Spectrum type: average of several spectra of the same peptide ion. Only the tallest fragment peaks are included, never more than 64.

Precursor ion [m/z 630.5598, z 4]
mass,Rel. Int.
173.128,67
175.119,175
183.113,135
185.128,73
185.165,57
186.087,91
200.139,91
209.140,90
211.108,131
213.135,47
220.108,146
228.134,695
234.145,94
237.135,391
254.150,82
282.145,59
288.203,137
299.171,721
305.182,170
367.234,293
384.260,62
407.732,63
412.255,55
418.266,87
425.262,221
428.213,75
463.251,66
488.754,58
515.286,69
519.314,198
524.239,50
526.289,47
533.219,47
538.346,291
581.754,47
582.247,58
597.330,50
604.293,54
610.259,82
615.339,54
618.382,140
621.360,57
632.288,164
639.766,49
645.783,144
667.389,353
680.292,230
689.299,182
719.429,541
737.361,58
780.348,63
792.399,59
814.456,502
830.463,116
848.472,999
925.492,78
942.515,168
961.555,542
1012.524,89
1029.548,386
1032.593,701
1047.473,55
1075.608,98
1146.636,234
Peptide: VHNSGHWTQN[+0.9840]GASISQFELHLR
Posterior probability: 0.99
Modifications: deamidation on N10 | Molecular formula: C110H163N35O34 | Calculated monoisotopic mass: 2518.2102 Da | Backbone bonds with an ion: 15 of 21 | Source protein: N5-carboxyaminoimidazole ribonucleotide synthase (purK, P09029)
Marked peaks: y1+ at 175.119 | y2+ at 288.203 | y3+ at 425.262 | y3++ at 213.135 | y4+ at 538.346 | y5+ at 667.389 | y6+ at 814.456 | y6++ at 407.732 | y7+ at 942.515 | y8+ at 1029.548 | y10++ at 615.339 | b2+ at 237.135 | b6+ at 632.288 | b9+ at 1047.473 | b9++ at 524.239 | b10++ at 581.754 | b11++ at 610.259 | b12++ at 645.783 | b13++ at 689.299 | y7-NH3+ at 925.492 | y7-NH3++ at 463.251 | y8-NH3+ at 1012.524 | y14-NH3++ at 792.399 | b13-H2O++ at 680.292 | b15-H2O++ at 780.348 | a2+ at 209.140 | a6+ at 604.293 | b10++ M+1 at 582.247

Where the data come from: Organism of origin: Escherichia coli. Ions fragmented via HCD.